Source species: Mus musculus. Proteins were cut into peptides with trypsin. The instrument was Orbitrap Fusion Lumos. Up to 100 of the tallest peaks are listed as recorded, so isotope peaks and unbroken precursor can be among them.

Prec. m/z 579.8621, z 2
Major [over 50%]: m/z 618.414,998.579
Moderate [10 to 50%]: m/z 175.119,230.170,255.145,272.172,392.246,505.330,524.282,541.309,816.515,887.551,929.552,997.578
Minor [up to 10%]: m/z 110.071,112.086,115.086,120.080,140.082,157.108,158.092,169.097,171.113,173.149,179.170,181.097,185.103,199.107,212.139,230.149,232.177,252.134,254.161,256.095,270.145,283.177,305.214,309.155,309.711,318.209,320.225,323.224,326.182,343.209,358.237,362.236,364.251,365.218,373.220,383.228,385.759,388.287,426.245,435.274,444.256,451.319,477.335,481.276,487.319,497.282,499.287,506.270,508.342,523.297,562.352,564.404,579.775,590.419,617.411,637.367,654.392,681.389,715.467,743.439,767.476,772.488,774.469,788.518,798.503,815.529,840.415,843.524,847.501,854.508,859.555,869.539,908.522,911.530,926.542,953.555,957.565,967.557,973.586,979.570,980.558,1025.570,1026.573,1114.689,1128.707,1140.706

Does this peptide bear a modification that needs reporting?
Yes, as follows: a TMTpro tag on the N-terminus.

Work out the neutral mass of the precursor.
From (m/z − 1.00728) × 2 we get 1157.710 Da.

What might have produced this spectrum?
(tmtpro)-SILPTAPR, 0.99

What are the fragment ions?
immonium R-NH3 (112.086), y1-H2O (157.108), y1-NH3 (158.092), int. AP (169.097), int. PT-CO (171.113), y1 (175.119), int. PT-H2O (181.097), int. PT (199.107), int. PTA-H2O (252.134), y2-H2O (254.161), y2-NH3 (255.145), int. PTA (270.145), y2 (272.172), tag ion (305.214), y3-NH3 (326.182), y3 (343.209), a1 (364.251), int. LPTA (383.228), b1 (392.246), y4-H2O (426.245), y4 (444.256), a2 (477.335), b2-H2O (487.319), b2 (505.330), y5-H2O (523.297), y5-NH3 (524.282), y5 (541.309), a3 (590.419), b3 (618.414), y6-NH3 (637.367), y6 (654.392), b4 (715.467), y7 (767.476), a5 (788.518), b5-H2O (798.503), b5 (816.515), a6 (859.555), b6-H2O (869.539), b6 (887.551)

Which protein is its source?
Eukaryotic translation initiation factor 4B (Eif4b, Q8BGD9), residues 71 to 78; it is shared, with other genes numbering 1.

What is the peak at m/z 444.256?
Ion y4 is the peak at m/z 444.256: the last 4 residues (TAPR), charge 1+.